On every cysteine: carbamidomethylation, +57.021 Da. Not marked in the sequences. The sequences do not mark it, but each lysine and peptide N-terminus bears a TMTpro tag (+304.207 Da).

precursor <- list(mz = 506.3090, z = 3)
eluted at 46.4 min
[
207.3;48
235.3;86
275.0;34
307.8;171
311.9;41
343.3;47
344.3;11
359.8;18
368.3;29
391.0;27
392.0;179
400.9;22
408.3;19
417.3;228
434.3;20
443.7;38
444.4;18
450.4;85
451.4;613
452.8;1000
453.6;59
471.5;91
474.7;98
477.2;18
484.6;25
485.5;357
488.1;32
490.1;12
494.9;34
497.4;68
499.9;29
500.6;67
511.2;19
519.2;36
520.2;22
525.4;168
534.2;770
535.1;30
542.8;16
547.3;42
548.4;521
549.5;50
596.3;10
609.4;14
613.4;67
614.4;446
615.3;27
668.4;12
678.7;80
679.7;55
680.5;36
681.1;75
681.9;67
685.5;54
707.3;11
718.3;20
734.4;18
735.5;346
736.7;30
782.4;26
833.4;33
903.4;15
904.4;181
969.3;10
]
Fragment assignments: y(1) +K 451.4 | y(2) +P 548.4 | y(3) +H 685.5 | y(3)++ 343.3 | y(4)++ +P 392.0 | b(2) +GY 525.4 | b(4) +PL 735.5 | b(4)++ 368.3 | b(6)++ +PH 485.5 | b(7)++ +P 534.2 | y(1)-NH3 434.3 | y(2) isotope 549.5
ID: GYPLPHPK
Probability: 0.99
Modifications: only the fixed ones; Calculated mass: 1515.9059 Da; Precursor mass error: -0.5 ppm; Matched intensity: 46%; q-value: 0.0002; Organism: Homo sapiens; Order not fixed by the main ion series: G1-Y2, P3-L4

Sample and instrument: Material from Homo sapiens was analysed. The sample: material: cultured cells; health: pancreatic ductal adenocarcinoma (KRAS mutant); extract: total peptides (global proteome); multiplexed conditions: SCH772984 1 uM vs vehicle (DMSO), 1 h and 24 h; fraction: 16. The proteins were cleaved with trypsin. Spectra were acquired by CID fragmentation; the instrument was Orbitrap Fusion Lumos. The fragment scans are low resolution (about ±0.5 m/z).